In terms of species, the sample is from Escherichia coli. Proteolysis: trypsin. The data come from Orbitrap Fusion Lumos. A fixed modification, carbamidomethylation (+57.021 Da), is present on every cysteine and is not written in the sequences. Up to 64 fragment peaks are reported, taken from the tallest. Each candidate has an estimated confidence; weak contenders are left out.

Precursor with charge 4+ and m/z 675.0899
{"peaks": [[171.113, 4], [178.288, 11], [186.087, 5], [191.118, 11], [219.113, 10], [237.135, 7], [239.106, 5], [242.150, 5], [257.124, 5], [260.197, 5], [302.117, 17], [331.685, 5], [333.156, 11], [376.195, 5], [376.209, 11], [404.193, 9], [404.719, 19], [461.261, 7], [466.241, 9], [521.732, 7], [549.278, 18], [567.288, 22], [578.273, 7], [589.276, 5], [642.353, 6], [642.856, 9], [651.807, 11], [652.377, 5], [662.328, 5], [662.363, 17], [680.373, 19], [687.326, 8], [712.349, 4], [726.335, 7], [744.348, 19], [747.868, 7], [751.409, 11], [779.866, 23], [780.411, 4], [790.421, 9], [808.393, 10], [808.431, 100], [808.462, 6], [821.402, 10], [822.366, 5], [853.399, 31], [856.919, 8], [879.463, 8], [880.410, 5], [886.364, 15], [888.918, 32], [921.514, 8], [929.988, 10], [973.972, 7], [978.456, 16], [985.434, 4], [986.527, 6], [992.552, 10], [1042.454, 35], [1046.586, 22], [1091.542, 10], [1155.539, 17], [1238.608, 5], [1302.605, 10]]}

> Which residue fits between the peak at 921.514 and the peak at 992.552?
For a gap of 71.038, the match is alanine (A), with residue mass 71.037.

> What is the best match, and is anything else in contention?
VHSAATIAGIAFANAFLGVCHSM[Oxidation]AHK - 0.98

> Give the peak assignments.
589.28: y(5) | 726.34: y(6) | 886.36: y(7) | 985.43: y(8) | 1042.45: y(9) | 521.73: y(9)(2+) | 1155.54: y(10) | 578.27: y(10)(2+) | 1302.61: y(11) | 651.81: y(11)(2+) | 687.33: y(12)(2+) | 744.35: y(13)(2+) | 779.87: y(14)(2+) | 853.40: y(15)(2+) | 888.92: y(16)(2+) | 973.97: y(18)(2+) | 237.14: b(2) | 466.24: b(5) | 567.29: b(6) | 680.37: b(7) | 751.41: b(8) | 376.21: b(8)(2+) | 808.43: b(9) | 404.72: b(9)(2+) | 921.51: b(10) | 461.26: b(10)(2+) | 992.55: b(11) | 822.37: y(7)-CH4SO | 978.46: y(9)-CH4SO | 1091.54: y(10)-CH4SO | 1238.61: y(11)-CH4SO | 712.35: y(13)-CH4SO(2+) | 747.87: y(14)-CH4SO(2+) | 821.40: y(15)-CH4SO(2+) | 856.92: y(16)-CH4SO(2+) | 880.41: y(16)-NH3(2+) | 549.28: b(6)-H2O | 662.36: b(7)-H2O | 331.69: b(7)-H2O(2+) | 790.42: b(9)-H2O | 652.38: a(7) | 171.11: GI internal | 186.09: AN internal | 191.12: AF-CO internal | 219.11: AF internal | 242.15: IAG internal | 257.12: ANA internal | 333.16: FAN internal | 404.19: AFAN internal